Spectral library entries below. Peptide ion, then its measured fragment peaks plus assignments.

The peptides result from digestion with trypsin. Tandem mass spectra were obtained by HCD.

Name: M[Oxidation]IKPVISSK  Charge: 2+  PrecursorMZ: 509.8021
84.080 | 26 imm K-NH3
86.096 | 77 imm L/I
87.055 | 8
100.260 | 8
107.991 | 7
110.071 | 16
123.050 | 7
129.102 | 100 y1-H2O+
130.086 | 17 y1-NH3+
136.076 | 17
147.112 | 44 y1+
169.118 | 7
169.133 | 18
171.113 | 8
173.128 | 29
175.119 | 24
178.250 | 9
187.107 | 9
189.088 | 7
193.156 | 7
199.179 | 7
201.122 | 10
215.103 | 8
216.097 | 17
216.135 | 14 y2-H2O+
229.119 | 8
233.132 | 66 a2+
234.144 | 21 y2+
242.150 | 13
252.170 | 8
261.127 | 23 b2+
276.167 | 28
294.181 | 16
315.695 | 9 y6++
321.177 | 32 y3+
322.161 | 9
322.665 | 14
330.461 | 7
370.690 | 46
371.191 | 79
379.742 | 16 y7++
385.179 | 10
431.237 | 17
469.289 | 15
474.267 | 9
477.805 | 58 p-CH4SO++
500.257 | 8
500.785 | 24
504.281 | 33
515.285 | 10
546.261 | 12
549.281 | 16
574.320 | 12
585.348 | 8 b5+
626.312 | 11
630.385 | 88 y6+
643.322 | 74
645.320 | 12
655.313 | 7
698.429 | 13 b6+
715.414 | 13
718.416 | 9
740.376 | 44
757.429 | 13
758.482 | 37 y7+
768.384 | 10
785.445 | 15 b7+
788.446 | 11
804.393 | 26
919.418 | 91
Reliability: almost certain, 99%